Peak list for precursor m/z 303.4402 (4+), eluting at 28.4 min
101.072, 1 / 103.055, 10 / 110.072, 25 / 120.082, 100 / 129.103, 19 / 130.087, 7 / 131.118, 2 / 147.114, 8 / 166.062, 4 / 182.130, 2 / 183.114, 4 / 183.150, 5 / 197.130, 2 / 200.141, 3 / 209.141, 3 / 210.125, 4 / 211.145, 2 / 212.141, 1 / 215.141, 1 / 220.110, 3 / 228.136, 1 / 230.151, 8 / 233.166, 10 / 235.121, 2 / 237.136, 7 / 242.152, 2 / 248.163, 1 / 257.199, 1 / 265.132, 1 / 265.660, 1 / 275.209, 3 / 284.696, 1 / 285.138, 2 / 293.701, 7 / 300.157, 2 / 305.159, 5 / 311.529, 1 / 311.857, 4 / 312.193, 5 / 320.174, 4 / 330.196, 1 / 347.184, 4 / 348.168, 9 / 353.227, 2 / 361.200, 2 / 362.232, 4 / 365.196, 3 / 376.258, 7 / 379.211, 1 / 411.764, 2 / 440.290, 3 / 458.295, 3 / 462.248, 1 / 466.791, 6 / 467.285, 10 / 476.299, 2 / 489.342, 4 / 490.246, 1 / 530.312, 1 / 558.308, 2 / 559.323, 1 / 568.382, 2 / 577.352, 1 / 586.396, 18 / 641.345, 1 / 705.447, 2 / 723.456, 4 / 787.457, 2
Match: FIQVHPITKK - 99%
Mods: none; Formula: C58H95N15O13; Precursor error: +6.9 ppm; Intensity explained: 78%; Organism: Homo sapiens; Observed mass: 1209.732 Da; Residues the ladder does not order: F1-Q3
Annotation:
- 120.082: imm. F
- 110.072: imm. H
- 129.103: y_1-H2O
- 586.396: y_5
- 467.285: y_8-NH3 2+
- 233.166: a_2
- 147.114: y_1
- 230.151: internal-TK
- 130.087: y_1-NH3
- 293.701: y_5 2+
- 376.258: y_3
- 237.136: internal-VH
- 466.791: y_8-H2O 2+
- 183.150: internal-PI-CO
- 312.193: internal-PIT
- 489.342: y_4
- 723.456: y_6
- 362.232: y_6 2+
- 200.141: internal-QV-CO
- 275.209: y_2
- 365.196: internal-QVH
- 440.290: internal-PITK
- 209.141: internal-VH-CO
- 197.130: internal-IT-H2O
- 242.152: internal-IQ
- 235.121: internal-HP
- 211.145: internal-PI
- 353.227: y_6-H2O 2+
- 568.382: y_5-H2O
- 411.764: y_7 2+
- 705.447: y_6-H2O
- 101.072: imm. Q
- 215.141: internal-IT
- 228.136: internal-QV
- 284.696: y_5-H2O 2+
- 462.248: internal-QVHP
- 257.199: y_2-H2O
- 212.141: internal-TK-H2O

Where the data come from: The sample was prepared from Homo sapiens. Conditions of this sample: extract: whole proteome; method: triplex SILAC (light/medium/heavy), basic reversed-phase fractionation, Q Exactive; silac mix: light DMSO, medium lenalidomide 1 uM, heavy lenalidomide 10 uM; fraction: 20. The sample was digested using trypsin. Fragmentation | HCD.